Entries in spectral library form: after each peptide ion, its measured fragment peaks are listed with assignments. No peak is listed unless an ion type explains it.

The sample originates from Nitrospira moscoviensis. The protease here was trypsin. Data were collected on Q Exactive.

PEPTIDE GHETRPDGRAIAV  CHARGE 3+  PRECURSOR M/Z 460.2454
110.072 90 "imm. H"; 112.088 11 "imm. R-NH3"; 118.087 21 "y1"
167.093 74 "a2"; 189.124 16 "y2"; 195.088 100 "b2"
387.200 8 "ETR internal"; 441.238 27 "y12(3+)"; 528.303 39 "y10(2+)"
530.750 8 "b10-NH3(2+)"; 583.819 18 "y11-H2O(2+)"; 586.371 25 "y6"
592.824 73 "y11(2+)"; 798.448 19 "y8"
Match confidence: firm, 99%

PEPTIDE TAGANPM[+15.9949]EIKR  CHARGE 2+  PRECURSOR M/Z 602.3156
84.045 7 "imm. E-H2O"; 84.082 9 "imm. K-NH3"; 86.097 16 "imm. L/I"
87.056 18 "imm. N"; 101.072 22 "AG-CO internal"; 102.056 6 "imm. E"
129.066 20 "AG internal"; 145.097 100 "a2"; 173.092 65 "b2"
175.119 54 "y1"; 200.104 6 "AGA internal"; 212.104 10 "b3-H2O"
230.114 73 "b3"; 243.110 16 "GAN internal"; 273.156 19 "a4"
283.140 7 "b4-H2O"; 301.152 18 "b4"; 303.215 9 "y2"
374.138 7 "PM[+15.9949]E internal"; 395.219 30 "y6(2+)"; 416.298 12 "y3"
452.240 8 "y7(2+)"; 516.270 10 "y9(2+)"; 545.339 10 "y4"
725.432 80 "y6-CH4SO"; 789.431 55 "y6"; 839.473 24 "y7-CH4SO"
910.507 8 "y8-CH4SO"; 967.534 28 "y9-CH4SO"
Match confidence: firm, 99%